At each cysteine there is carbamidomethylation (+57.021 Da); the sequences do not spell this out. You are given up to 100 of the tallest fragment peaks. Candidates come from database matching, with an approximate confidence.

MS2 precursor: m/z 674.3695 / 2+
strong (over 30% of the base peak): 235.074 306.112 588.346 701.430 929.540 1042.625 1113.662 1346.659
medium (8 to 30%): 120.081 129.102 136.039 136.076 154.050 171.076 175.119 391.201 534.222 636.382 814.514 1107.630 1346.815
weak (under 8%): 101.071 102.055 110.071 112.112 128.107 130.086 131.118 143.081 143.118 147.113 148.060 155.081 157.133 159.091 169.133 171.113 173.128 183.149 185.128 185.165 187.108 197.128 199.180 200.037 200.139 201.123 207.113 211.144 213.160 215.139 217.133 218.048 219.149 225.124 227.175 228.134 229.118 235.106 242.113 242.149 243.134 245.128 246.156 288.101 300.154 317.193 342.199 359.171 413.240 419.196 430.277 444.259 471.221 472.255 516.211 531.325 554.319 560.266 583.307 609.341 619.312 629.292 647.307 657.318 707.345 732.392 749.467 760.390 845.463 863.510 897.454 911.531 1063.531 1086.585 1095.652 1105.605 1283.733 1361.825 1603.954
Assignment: SM(ox)AIDLLGTIAAR (confidence 99%)
Formula: C57H102N16O19S; Calculated monoisotopic mass: 1346.7228 Da; Precursor mass error: +1.2 ppm; Share of listed intensity explained: 62%; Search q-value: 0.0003; Observed mass: 1346.724 Da; Order not shown by the fragments: S1-M2
Annotation: 143.081 internal AA, 143.118 internal LG-CO, 157.133 internal AI-CO, 171.076 b2-CH4SO, 171.113 internal LG, 175.119 y1, 185.128 internal AI, 197.128 internal TI-H2O, 199.180 internal LL-CO, 201.123 internal ID-CO, 215.139 internal TI, 227.175 internal LL, 229.118 internal ID, 235.074 b2, 242.113 b3-CH4SO, 246.156 y2, 288.101 b3-H2O, 300.154 internal AID, 306.112 b3, 317.193 y3, 391.201 a4, 413.240 internal AIDL, 419.196 b4, 430.277 y4, 516.211 b5-H2O, 531.325 y5, 534.222 b5, 583.307 b6-CH4SO, 588.346 y6, 619.312 a6, 629.292 b6-H2O, 647.307 b6, 701.430 y7, 732.392 a7, 760.390 b7, 814.514 y8, 911.531 y9-H2O, 929.540 y9, 1042.625 y10, 1095.652 y11-H2O, 1113.662 y11

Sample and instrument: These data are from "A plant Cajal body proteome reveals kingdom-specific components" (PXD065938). Sample organism: Nicotiana benthamiana. Sample details: material: leaf nuclear fractions and isolated Cajal bodies; extract: fluorescence-activated sorted nuclei and particles, crosslink reversed; method: label-free, Orbitrap Exploris 480, top20 HCD; pooled peak list. Protein digestion was performed with trypsin. Fragments with a clear isotope pattern were recalculated as singly charged ions.